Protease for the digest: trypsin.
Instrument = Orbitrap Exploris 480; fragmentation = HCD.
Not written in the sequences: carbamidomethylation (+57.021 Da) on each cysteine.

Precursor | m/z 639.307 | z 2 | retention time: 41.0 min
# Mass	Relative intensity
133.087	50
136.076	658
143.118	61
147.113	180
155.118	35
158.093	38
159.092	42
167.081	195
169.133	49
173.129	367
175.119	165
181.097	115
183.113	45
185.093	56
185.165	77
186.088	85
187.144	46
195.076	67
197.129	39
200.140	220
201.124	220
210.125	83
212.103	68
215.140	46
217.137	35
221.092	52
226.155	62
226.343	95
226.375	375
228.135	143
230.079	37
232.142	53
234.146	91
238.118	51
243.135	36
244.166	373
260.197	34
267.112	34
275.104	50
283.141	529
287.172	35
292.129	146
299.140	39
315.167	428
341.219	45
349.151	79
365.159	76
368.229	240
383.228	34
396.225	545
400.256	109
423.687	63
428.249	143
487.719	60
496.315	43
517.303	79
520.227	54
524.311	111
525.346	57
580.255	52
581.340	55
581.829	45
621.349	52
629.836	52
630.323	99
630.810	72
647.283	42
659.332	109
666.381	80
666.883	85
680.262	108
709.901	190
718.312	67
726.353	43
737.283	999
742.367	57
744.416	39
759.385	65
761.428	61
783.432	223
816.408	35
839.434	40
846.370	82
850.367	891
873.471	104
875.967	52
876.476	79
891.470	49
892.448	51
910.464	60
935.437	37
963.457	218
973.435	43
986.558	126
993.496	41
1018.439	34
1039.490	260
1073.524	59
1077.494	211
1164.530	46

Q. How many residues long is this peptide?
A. Residues: 11.

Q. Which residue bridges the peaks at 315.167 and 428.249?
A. The peaks are 113.082 apart, matching leucine or isoleucine (L/I) with residue mass 113.084.

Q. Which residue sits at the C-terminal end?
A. Arginine (R)

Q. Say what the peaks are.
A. 158.09: y1-NH3, 173.13: a2, 175.12: y1, 183.11: b2-H2O, 201.12: b2, 232.14: y2, 287.17: a3, 315.17: b3, 341.22: internal LNI, 400.26: a4, 428.25: b4, 520.23: y4, 524.31: b5-NH3, 680.26: y5, 737.28: y6, 850.37: y7, 963.46: y8, 1077.49: y9

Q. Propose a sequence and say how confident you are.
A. SLNILGCCQGR (confidence 0.99)

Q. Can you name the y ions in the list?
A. y1, y2, y4, y5, y6, y7, y8 and y9.

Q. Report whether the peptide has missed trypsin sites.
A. It has none.

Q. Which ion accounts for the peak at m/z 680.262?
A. m/z: 680.262 | Ion: y5 | Description: the last 5 residues (CCQGR), charge 1+

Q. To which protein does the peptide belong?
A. Vacuolar protein sorting-associated protein 45 (VPS45, Q9NRW7), residues 138 to 148.